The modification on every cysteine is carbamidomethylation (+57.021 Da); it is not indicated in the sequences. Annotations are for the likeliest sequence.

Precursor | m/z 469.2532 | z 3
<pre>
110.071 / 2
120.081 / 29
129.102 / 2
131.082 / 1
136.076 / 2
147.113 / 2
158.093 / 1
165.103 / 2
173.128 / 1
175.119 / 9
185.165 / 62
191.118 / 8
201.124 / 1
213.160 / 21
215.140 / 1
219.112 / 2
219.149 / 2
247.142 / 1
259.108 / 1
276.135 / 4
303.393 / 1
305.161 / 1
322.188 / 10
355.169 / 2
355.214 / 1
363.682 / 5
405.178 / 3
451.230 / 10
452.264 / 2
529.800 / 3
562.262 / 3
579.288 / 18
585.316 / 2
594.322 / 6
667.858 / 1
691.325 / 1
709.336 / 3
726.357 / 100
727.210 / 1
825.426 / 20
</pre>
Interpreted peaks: 175.119 y1; 529.800 y9++; 594.322 y10++; 667.858 y11++; 219.112 b2; 158.093 y1-NH3; 585.316 y10-H2O++; 191.118 a2; 120.081 imm. F
ID: AFETVAIDRLDR
Conf.: about even
Alternatives: AFETVALDRLDR - about even
Probable co-eluting peptide: IVFQEFR (2+, m/z 469.76): 213.160 b2; 322.188 y2; 451.230 y3; 579.288 y4; 726.357 y5; 825.426 y6

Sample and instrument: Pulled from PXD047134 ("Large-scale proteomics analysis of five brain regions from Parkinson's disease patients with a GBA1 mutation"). The sample under study is from Homo sapiens. Tissue lysed in 5% SDS, S-Trap digestion with trypsin, nanoUPLC C18 (T3 HSS) 150 min gradient, Q Exactive HFX, data-dependent acquisition Top20. Experimental condition: material: brain tissue; clinical group: idiopathic Parkinson's disease. Protease for the digest: trypsin. Fragment ions were generated by HCD.